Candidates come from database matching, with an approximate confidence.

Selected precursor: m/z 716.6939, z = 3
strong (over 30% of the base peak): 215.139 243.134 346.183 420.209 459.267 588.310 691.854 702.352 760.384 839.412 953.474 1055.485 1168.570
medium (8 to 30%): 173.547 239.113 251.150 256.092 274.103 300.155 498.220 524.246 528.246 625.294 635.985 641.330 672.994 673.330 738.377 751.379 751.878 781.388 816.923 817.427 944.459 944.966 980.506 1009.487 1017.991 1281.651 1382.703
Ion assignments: y4 = 346.183, y5 +L = 459.267, y6 +E = 588.310, y7 +N = 702.352, y8 +H = 839.412, y8++ = 420.209, y10 +TD = 1055.485, y10++ = 528.246, y11 +I = 1168.570, y12 +L = 1281.651, y12++ = 641.330, y13 +T = 1382.703, y13++ = 691.854, y14++ +H = 760.384, y15++ +L = 816.923, y18++ +GSE = 953.474, y18+++ = 635.985, y19++ +E = 1017.991, b2 +LE = 243.134, b3 +G = 300.155, b9 = 980.506, y14-H2O++ = 751.379, y18-NH3++ = 944.966, y19-NH3++ = 1009.487, b5-H2O = 498.220, a2 = 215.139, int HT = 239.113, int LH = 251.150, int EGS-H2O = 256.092, int EGS = 274.103, y14-H2O++ isotope = 751.878, y15++ isotope = 817.427
Top candidate: LEGSELHTLITDHNELGGGR
Certainty: almost certain, 99%
PTMs: none; Molecular formula: C90H146N28O33; Theoretical neutral mass: 2147.0607 Da; Matched intensity: 89%; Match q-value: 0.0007

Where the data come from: Cleavage enzyme: trypsin. Measured on Orbitrap Fusion.